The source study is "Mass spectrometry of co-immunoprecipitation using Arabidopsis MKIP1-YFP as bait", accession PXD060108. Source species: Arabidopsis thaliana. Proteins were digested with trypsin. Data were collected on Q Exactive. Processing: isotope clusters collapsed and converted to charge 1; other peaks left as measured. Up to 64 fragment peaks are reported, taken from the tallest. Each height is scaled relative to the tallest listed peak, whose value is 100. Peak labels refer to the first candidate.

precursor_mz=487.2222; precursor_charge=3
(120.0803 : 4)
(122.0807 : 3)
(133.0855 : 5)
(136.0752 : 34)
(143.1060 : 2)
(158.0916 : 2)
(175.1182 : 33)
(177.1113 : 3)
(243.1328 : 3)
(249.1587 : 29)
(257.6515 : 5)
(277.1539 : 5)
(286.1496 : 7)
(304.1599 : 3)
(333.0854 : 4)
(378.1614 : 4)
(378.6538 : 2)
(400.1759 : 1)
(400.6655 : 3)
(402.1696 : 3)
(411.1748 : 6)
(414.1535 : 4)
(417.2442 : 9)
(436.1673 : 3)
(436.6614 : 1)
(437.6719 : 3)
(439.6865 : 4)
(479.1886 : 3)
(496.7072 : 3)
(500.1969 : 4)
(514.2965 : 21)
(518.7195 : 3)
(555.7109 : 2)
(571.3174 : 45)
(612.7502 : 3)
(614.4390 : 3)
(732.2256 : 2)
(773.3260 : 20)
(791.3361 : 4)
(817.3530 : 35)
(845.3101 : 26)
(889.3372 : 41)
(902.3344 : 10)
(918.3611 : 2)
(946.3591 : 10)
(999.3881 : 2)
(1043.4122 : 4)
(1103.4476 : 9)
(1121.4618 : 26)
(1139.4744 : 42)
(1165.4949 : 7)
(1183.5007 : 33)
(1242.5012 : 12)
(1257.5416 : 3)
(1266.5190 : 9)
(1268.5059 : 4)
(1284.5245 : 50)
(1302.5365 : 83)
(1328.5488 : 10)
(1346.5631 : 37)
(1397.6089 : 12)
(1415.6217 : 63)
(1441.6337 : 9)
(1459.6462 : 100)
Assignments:
175.1182 y1 +R
304.1599 y2 +E
417.2442 y3 +L
514.2965 y4 +P
257.6515 y4²⁺
571.3174 y5 +G
411.1748 y7²⁺ +PD[Cation:Ca]
518.7195 y9²⁺ +NT
1183.5007 y10 +F
1346.5631 y11 +Y
277.1539 b2 +LY
889.3372 b7
946.3591 b8 +G
1043.4122 b9 +P
158.0916 y1-NH3
286.1496 y2-H2O
402.1696 y7-H2O²⁺
1165.4949 y10-H2O
1328.5488 y11-H2O
1139.4744 b10-NH3
1268.5059 b11-NH3
249.1587 a2
918.3611 a8
1459.6462 prec
243.1328 int. LE
120.0803 F immonium
136.0752 Y immonium
Sequence: LYFNTPDGPLER, carrying a calcium ion in place of two protons (+37.947 Da) at an undetermined site
How sure: 90%
Observed mass: 1458.645 Da